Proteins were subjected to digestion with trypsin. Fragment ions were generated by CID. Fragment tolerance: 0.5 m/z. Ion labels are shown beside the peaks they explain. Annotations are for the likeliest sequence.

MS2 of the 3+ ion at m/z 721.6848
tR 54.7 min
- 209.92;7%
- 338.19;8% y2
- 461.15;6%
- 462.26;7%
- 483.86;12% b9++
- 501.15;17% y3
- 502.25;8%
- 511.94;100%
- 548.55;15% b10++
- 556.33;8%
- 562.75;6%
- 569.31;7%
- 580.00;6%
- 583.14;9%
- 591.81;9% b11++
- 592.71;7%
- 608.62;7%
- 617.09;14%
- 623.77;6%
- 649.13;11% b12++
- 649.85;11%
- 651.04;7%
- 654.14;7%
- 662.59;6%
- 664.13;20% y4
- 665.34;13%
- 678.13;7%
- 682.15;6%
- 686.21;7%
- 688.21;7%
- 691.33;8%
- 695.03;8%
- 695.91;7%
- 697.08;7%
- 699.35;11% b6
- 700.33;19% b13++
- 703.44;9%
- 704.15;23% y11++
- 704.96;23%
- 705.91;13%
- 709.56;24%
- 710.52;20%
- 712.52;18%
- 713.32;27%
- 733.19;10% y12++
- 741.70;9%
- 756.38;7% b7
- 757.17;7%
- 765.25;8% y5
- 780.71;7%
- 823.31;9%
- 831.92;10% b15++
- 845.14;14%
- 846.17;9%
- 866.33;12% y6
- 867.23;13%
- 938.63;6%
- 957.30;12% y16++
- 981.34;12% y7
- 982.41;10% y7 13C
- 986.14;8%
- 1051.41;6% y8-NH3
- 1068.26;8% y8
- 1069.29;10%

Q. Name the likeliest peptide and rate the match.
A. {"IHYATIGPLESDTTYYYR": "99%"}

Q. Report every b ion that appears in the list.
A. b6, b7, b9, b10, b11, b12, b13 and b15.

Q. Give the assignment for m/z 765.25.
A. mz=765.25; ion=y5; description=the last 5 residues (TYYYR), charge 1+